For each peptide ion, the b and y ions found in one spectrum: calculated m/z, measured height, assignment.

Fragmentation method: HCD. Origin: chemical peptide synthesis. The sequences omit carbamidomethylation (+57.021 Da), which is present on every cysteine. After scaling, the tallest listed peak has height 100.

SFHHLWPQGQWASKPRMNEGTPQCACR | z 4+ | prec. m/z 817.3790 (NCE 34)
175.12  61 [y1]
235.11  9 [b2]
372.17  61 [b3]
396.17  39 [y6 2+]
404.70  13 [b6 2+]
509.23  57 [b4]
566.22  35 [y4]
622.31  91 [b5]
694.28  9 [y5]
738.35  13 [b12 2+]
788.84  57 [y13 2+]
791.33  61 [y6]
808.39  100 [b6]
896.41  91 [y15 2+]
931.92  87 [y16 2+]
949.40  22 [y8]
1024.96  91 [y17 2+]
1088.99  13 [y18 2+]
1090.52  22 [b9]
1117.50  48 [y19 2+]
1181.53  30 [y20 2+]
1218.58  22 [b10]
1230.06  26 [y21 2+]

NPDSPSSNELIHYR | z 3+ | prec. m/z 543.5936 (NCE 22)
175.12  1 [y1]
212.10  21 [b2]
238.12  6 [y3 2+]
294.67  6 [y4 2+]
327.13  6 [b3]
338.18  6 [y2]
351.21  7 [y5 2+]
414.16  15 [b4]
475.24  18 [y3]
516.27  9 [y8 2+]
559.78  15 [y9 2+]
588.33  22 [y4]
598.25  1 [b6]
608.31  100 [y10 2+]
651.83  67 [y11 2+]
701.41  6 [y5]
709.34  57 [y12 2+]
757.87  13 [y13 2+]
799.32  3 [b8]
928.36  10 [b9]

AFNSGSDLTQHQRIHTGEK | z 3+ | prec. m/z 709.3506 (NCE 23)
219.11  19 [b2]
333.16  5 [b3]
724.39  5 [y12 2+]
781.91  10 [y13 2+]
825.42  14 [y14 2+]
853.93  48 [y15 2+]
897.45  62 [y16 2+]
954.47  100 [y17 2+]

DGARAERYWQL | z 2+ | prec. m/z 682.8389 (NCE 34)
132.10  2 [y1]
173.06  3 [b2]
244.09  2 [b3]
260.16  2 [y2]
378.69  5 [b7 2+]
400.19  2 [b4]
460.22  2 [b8 2+]
553.26  3 [b9 2+]
600.27  3 [b6]
617.29  5 [b10 2+]
625.33  100 [y10 2+]
765.40  3 [y5]
894.45  2 [y6]
965.48  6 [y7]

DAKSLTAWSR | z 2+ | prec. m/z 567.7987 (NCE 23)
175.12  2 [y1]
187.07  3 [b2]
262.15  3 [y2]
315.17  14 [b3]
402.20  14 [b4]
448.23  10 [y3]
474.77  75 [y8 2+]
510.29  100 [y9 2+]
515.28  18 [b5]
519.27  13 [y4]
616.33  6 [b6]
620.32  34 [y5]
687.37  2 [b7]
733.40  30 [y6]
820.43  100 [y7]
948.53  6 [y8]

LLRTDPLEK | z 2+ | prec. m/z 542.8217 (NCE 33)
147.11  19 [y1]
227.18  1 [b2]
276.16  17 [y2]
300.18  2 [b5 2+]
348.71  7 [b6 2+]
383.28  3 [b3]
389.24  4 [y3]
484.32  1 [b4]
486.29  45 [y4]
599.35  100 [b5]
696.40  14 [b6]
702.37  1 [y6]
809.49  26 [b7]
858.47  1 [y7]
938.53  21 [b8]

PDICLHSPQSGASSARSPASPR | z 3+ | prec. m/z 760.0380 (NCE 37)
175.12  11 [y1]
213.09  63 [b2]
272.17  6 [y2]
326.17  25 [b3]
486.20  25 [b4]
527.29  11 [y5]
572.30  7 [y12 2+]
599.29  8 [b5]
614.33  11 [y6]
615.81  5 [y13 2+]
679.84  6 [y14 2+]
728.37  95 [y15 2+]
736.34  9 [b6]
771.88  100 [y16 2+]
823.38  7 [b7]
840.41  70 [y17 2+]
896.96  23 [y18 2+]
960.46  2 [b19 2+]
976.97  19 [y19 2+]
1033.51  5 [y20 2+]
1091.03  2 [y21 2+]
1455.73  2 [y15]

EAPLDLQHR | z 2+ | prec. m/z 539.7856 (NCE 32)
175.12  9 [y1]
201.09  4 [b2]
312.18  7 [y2]
334.68  3 [y5 2+]
391.22  5 [y6 2+]
439.75  100 [y7 2+]
440.24  28 [y3]
475.26  7 [y8 2+]
553.32  17 [y4]
668.35  42 [y5]
781.43  21 [y6]
878.48  23 [y7]